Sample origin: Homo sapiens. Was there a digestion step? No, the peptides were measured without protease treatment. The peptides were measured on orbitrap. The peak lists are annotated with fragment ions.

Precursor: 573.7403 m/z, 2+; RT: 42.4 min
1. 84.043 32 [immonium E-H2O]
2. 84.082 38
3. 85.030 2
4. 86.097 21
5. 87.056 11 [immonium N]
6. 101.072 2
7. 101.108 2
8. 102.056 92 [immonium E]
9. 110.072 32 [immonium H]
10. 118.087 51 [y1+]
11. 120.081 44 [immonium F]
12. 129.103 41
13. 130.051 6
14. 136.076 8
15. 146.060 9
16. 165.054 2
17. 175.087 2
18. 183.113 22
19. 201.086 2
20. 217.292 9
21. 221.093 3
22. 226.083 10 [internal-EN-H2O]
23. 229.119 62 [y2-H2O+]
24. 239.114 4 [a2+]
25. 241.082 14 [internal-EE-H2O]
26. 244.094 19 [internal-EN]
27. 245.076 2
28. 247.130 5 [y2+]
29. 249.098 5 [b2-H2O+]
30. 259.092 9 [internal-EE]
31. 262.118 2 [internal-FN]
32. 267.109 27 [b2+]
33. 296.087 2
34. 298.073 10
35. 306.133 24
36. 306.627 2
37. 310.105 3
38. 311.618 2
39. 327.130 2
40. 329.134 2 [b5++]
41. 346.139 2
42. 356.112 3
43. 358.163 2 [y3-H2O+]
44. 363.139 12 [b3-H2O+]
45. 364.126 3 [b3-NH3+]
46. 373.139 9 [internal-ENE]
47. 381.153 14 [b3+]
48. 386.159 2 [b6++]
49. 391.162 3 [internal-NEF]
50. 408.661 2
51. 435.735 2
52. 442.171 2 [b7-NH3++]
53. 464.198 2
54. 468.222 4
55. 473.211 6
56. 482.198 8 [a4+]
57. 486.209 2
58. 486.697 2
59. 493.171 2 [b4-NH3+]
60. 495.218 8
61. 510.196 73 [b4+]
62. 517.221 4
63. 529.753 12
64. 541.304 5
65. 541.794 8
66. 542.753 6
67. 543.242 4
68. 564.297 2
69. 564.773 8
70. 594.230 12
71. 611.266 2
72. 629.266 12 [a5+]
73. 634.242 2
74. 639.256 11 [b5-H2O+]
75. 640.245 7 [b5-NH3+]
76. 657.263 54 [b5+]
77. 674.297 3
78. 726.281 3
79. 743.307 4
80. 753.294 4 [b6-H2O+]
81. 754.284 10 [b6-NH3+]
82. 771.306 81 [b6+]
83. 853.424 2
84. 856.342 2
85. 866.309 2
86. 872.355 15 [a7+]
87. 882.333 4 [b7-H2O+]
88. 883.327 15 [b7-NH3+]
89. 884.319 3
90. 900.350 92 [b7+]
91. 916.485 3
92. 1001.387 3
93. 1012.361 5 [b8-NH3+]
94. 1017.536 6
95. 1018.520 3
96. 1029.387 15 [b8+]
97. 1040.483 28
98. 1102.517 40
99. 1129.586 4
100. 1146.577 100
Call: HENEFNEEV, very strong, 99%
Mods: none
Chemical formula: C48H67N13O20
Precursor mass error: +3.1 ppm
Intensity explained: 63%
Protein's organism: Homo sapiens
Observed mass: 1145.466 Da